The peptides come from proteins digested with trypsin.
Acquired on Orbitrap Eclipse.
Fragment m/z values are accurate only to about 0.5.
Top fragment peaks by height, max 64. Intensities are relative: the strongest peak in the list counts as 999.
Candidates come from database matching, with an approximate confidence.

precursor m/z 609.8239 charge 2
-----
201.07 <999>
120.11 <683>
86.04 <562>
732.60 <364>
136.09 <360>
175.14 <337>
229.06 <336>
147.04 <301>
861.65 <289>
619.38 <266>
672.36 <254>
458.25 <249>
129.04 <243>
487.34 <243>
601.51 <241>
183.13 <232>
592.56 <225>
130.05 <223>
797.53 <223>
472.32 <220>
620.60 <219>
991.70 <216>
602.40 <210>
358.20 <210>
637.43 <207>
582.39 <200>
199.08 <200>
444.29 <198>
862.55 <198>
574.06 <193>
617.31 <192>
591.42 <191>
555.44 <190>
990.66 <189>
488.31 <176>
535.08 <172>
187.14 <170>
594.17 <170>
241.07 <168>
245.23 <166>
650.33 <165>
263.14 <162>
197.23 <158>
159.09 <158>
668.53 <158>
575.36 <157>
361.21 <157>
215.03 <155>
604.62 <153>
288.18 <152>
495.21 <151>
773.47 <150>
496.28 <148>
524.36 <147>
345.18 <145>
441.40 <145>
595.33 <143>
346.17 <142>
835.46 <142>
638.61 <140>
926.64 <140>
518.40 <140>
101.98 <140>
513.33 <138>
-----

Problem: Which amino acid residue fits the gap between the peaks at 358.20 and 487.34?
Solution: The step is 129.14; glutamate (E) has residue mass 129.04 and matches it.

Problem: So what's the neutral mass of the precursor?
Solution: 1217.633 Da, i.e. (m/z − 1.00728) × 2.

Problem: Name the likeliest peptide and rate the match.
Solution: DLEELM[Oxidation]ALIR 0.99

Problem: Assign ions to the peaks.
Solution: 86.04 [imm. L/I] | 175.14 [y1] | 201.07 [a2] | 229.06 [b2] | 288.18 [y2] | 358.20 [b3] | 472.32 [y4] | 487.34 [b4] | 582.39 [b5-H2O] | 619.38 [y5] | 732.60 [y6] | 861.65 [y7] | 862.55 [y7 iso1] | 990.66 [y8]

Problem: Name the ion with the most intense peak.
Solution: m/z 201.07 is a2: the first 2 residues (DL), charge 1+, minus CO.